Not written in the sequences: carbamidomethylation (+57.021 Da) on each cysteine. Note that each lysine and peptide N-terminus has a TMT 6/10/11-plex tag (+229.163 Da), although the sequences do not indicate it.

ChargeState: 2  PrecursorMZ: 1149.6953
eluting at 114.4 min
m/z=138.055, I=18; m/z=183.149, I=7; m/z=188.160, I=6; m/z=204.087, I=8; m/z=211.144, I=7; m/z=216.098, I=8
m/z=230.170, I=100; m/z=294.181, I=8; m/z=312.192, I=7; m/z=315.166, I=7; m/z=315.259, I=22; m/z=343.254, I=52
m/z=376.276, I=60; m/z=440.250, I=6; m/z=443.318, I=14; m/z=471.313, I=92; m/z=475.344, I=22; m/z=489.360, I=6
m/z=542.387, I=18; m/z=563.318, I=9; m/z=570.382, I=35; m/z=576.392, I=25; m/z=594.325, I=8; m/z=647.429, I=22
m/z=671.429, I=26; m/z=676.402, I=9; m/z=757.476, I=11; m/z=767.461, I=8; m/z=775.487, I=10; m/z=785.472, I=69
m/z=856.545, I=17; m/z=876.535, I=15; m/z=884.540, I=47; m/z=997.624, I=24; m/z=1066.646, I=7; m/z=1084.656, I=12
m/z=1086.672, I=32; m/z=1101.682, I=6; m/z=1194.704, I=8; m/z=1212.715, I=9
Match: LQVTNVLSQPLTQATVK
Certainty: 0.99
Modifications: only the fixed ones
Elemental formula: C97[13C]8H182N24[15N]2O30
Calculated monoisotopic mass: 2297.3724 Da
Error: +1.6 ppm
Matched intensity: 92%
Backbone bonds with an ion: 15 of 16
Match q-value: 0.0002
Protein: Dolichyl-diphosphooligosaccharide--protein glycosyltransferase subunit 2 (RPN2, P04844)
Organism: Homo sapiens
Order not fixed by the main ion series: P10-L11
Fragment matches: 183.15 (internal PL-CO), 211.14 (internal PL), 216.10 (internal TN), 230.17 (whole tag), 294.18 (internal PLT-H2O), 312.19 (internal PLT), 315.17 (internal VTN), 315.26 (a1+), 343.25 (b1+), 376.28 (y1+), 440.25 (internal QPLT), 443.32 (a2+), 471.31 (b2+), 475.34 (y2+), 542.39 (a3+), 570.38 (b3+), 576.39 (y3+), 647.43 (y4+), 671.43 (b4+), 757.48 (y5-H2O+), 767.46 (b5-H2O+), 775.49 (y5+), 785.47 (b5+), 856.55 (a6+), 876.54 (y6+), 884.54 (b6+), 997.62 (b7+), 1066.65 (b8-H2O+), 1084.66 (b8+), 1086.67 (y8+), 1194.70 (b9-H2O+), 1212.72 (b9+)

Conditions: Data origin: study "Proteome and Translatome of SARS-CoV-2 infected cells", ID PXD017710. Sample origin: Homo sapiens. Recorded for this sample: run type: fraction series; material: cells; fraction: 8. The digest was prepared with trypsin. Instrument = Q Exactive HF; fragmentation = HCD.